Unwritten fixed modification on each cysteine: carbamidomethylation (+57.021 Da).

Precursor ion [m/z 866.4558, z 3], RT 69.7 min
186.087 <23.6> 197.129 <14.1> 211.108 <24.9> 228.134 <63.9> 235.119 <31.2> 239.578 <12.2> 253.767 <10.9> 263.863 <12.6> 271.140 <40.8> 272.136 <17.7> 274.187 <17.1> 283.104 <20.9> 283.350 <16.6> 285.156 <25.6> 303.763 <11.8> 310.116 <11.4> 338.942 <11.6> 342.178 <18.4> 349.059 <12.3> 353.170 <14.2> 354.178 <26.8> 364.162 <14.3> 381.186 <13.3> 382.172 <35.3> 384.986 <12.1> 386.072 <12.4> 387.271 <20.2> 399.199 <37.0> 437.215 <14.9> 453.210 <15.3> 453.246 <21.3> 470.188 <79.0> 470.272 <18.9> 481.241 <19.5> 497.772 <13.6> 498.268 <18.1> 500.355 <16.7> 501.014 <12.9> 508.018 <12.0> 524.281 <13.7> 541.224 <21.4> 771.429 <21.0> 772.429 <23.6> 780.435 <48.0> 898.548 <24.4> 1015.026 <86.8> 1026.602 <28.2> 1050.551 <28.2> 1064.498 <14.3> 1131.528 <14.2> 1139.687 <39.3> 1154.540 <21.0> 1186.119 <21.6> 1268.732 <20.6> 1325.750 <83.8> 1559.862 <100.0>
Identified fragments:
274.187: y2
387.271: y3
500.355: y4
898.548: y8
1026.602: y9
1139.687: y10
1268.732: y11
1325.750: y12
1559.862: y14
780.435: y14++
1015.026: y18++
1050.551: y19++
228.134: b2
285.156: b3
399.199: b4
498.268: b5
771.429: y14-H2O++
211.108: b2-NH3
381.186: b4-H2O
382.172: b4-NH3
481.241: b5-NH3
470.272: a5
186.087: internal QG
235.119: internal PH
271.140: internal GNV
342.178: internal QNV
437.215: internal HGEL
470.188: internal PEQD
What it could be:
1. VQGNVAPEQDPHGELQGQNVLIVR [0.99]
Formula: C111H181N35O37
Calculated mass: 2596.3358 Da
Precursor error: +3.8 ppm
Share of listed intensity explained: 70%
Bond coverage: 14 of 23
Source protein: Spermatogenesis associated 20 (spata20, A0A8C4F973)
Neutral mass: 2596.346 Da

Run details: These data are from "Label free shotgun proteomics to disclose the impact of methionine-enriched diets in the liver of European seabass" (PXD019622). Derived from Dicentrarchus labrax. Recorded for this sample: material: liver; time: 85 days of feeding. Enzyme: trypsin. Mass spectrometer used: Q Exactive.